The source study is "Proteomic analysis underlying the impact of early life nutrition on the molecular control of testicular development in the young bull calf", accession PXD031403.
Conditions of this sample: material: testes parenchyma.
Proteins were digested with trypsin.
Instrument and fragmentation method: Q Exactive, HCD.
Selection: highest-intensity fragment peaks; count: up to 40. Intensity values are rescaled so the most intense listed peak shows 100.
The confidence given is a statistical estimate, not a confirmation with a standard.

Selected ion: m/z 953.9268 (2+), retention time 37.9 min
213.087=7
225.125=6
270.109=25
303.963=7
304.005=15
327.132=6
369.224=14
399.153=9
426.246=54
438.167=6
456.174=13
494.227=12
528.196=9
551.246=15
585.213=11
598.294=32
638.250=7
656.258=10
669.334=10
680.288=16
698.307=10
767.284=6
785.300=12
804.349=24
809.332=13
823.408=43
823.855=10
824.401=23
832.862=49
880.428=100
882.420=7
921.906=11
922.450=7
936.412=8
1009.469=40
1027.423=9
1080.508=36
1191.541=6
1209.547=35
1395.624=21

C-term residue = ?
Arginine, symbol R.

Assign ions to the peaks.
ion	m/z
y(3)	369.22
y(4)	426.25
y(6)	598.29
y(7)	669.33
y(9)	823.41
y(10)	880.43
y(11)	1009.47
y(12)	1080.51
y(13)	1209.55
y(15)	1395.62
y(17)++	804.35
y(18)++	832.86
b(7)	698.31
b(10)	1027.42
y(13)-H2O	1191.54
y(18)-H2O++	823.86
b(2)-H2O	225.13
b(5)-H2O	494.23
b(6)-H2O	551.25
b(7)-H2O	680.29
b(8)-H2O	809.33
internal PD	213.09
internal GPD	270.11
internal GPDG	327.13
internal PDGE	399.15
internal PDGEE	528.20

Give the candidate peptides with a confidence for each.
1. ELGPDGEEAEGPGAGDGPPR (prob. 0.99)

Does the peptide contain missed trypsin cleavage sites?
Count: 0.